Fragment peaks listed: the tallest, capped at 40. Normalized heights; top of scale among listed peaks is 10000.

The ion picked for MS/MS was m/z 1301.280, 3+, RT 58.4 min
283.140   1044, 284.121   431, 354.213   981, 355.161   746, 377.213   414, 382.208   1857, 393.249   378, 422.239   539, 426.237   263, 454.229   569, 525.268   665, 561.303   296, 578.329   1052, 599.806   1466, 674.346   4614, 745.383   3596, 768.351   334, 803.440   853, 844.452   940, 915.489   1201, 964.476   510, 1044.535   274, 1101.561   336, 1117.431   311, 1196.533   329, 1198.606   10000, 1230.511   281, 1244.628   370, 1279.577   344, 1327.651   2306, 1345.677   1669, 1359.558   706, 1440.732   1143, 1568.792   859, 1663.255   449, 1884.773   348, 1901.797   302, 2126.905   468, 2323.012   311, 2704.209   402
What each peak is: 377.21 is y3, 674.35 is y6, 745.38 is y7, 844.45 is y8, 915.49 is y9, 1044.54 is y10, 1101.56 is y11, 1198.61 is y12, 599.81 is y12(2+), 1327.65 is y13, 1440.73 is y14, 1568.79 is y16, 283.14 is b3, 382.21 is b4, 578.33 is b6, 803.44 is b8, 1244.63 is b13, 1345.68 is b14, 2704.21 is b27, 561.30 is b6-NH3, 354.21 is a4, 355.16 is PGEA internal, 393.25 is PVPV internal, 422.24 is PVPQ internal, 454.23 is PGEAV internal, 525.27 is PGEAVA internal
Peptide call: ANPVPVPQPASDATPSDDESETQGALEPGEAVAPAETTR
Confidence in the match: strong, 90%
Lower-ranked matches: n/a
Chemical formula: C163H257N45O66 | Calculated monoisotopic mass: 3900.8137 Da | Backbone bonds with an ion: 17 of 38 | Protein's organism: Paracoccus denitrificans | Precursor neutral mass: 3900.818 Da | Stretches of unproven order: A1-P3, P5-V6, P7-Q8, P9-A13, P15-Q23, G24-A25, P34-E36, T37-R39

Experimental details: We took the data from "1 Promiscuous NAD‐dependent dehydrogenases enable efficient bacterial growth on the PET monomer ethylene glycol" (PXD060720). The sample was sourced from Paracoccus denitrificans SD1. Experimental condition: material: cells. Digestion: trypsin. The instrument in this experiment was Orbitrap Exploris 480; ions were fragmented by HCD.